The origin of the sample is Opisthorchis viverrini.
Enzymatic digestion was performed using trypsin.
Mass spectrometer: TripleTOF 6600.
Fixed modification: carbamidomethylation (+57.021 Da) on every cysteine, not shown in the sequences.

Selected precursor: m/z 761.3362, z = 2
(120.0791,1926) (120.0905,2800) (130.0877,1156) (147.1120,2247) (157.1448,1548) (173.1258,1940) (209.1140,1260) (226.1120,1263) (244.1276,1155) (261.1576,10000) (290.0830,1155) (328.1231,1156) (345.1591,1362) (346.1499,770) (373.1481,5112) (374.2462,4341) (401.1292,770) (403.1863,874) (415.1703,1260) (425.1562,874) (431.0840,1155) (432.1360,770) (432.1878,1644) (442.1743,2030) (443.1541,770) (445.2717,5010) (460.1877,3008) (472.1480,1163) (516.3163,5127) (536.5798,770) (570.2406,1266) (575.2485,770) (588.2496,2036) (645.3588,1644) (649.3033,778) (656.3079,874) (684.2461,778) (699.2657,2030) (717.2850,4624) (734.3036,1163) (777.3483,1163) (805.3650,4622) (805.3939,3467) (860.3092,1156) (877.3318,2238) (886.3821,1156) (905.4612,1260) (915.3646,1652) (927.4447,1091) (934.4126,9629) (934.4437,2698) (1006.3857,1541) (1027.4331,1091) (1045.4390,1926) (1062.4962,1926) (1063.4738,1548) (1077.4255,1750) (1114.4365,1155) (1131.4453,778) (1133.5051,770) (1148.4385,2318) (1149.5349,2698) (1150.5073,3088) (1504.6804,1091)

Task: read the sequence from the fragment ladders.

The 2+ precursor at m/z 761.3362 corresponds to a neutral mass of 1520.658 Da.

The y-ion series, read from the C-terminus, with a start of 19.018 (water plus a proton):
y1 147.1120: +128.0942 = K
y2 261.1576: +114.0456 = N
y3 374.2462: +113.0886 = L/I
y4 445.2717: +71.0255 = A
y5 516.3163: +71.0446 = A
y6 645.3588: +129.0425 = E
y7 805.3939: +160.0351 = C(+57.02)
y8 934.4437: +129.0498 = E
y9 1062.4962: +128.0525 = Q
y10 1149.5349: +87.0387 = S
Difference between MH+ and the last y ion: 372.13 = a stretch that the mass alone does not identify

Beginning at a proton (1.007), read the b ions from the N-terminus:
b(n) 373.1481: +372.1408 = tentatively W + W
b(n) 460.1877: +87.0396 = S
b(n) 588.2496: +128.0619 = Q
b(n) 717.2850: +129.0354 = E
b(n) 877.3318: +160.0468 = C(+57.02)
b(n) 1006.3857: +129.0539 = E
b(n) 1077.4255: +71.0398 = A

The steps fix {372.1408}SQECEAALNK, where a mass stands for residues that they leave open. Mass does not tell L from I, so L stands for either.

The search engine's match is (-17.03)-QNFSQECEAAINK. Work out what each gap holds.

372.1408 Da is (-17.03)-QNF, whose residues add up to 372.143.
Calculated mass 1520.657 Da; observed 1520.658 Da.

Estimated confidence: 99%
Annotation: 120.0791: imm F | 130.0877: y1-NH3 | 147.1120: y1 | 244.1276: y2-NH3 | 261.1576: y2 | 290.0830: internal-EC | 345.1591: a3 | 373.1481: b3 | 374.2462: y3 | 403.1863: y7++ | 432.1878: a4 | 442.1743: b4-H2O | 443.1541: b4-NH3 | 445.2717: y4 | 460.1877: b4 | 516.3163: y5 | 570.2406: b5-H2O | 575.2485: y10++ | 588.2496: b5 | 645.3588: y6 | 699.2657: b6-H2O | 717.2850: b6 | 805.3939: y7 | 860.3092: b7-NH3 | 877.3318: b7 | 934.4437: y8 | 1006.3857: b8 | 1045.4390: y9-NH3 | 1062.4962: y9 | 1077.4255: b9 | 1131.4453: b10-NH3 | 1148.4385: b10 | 1149.5349: y10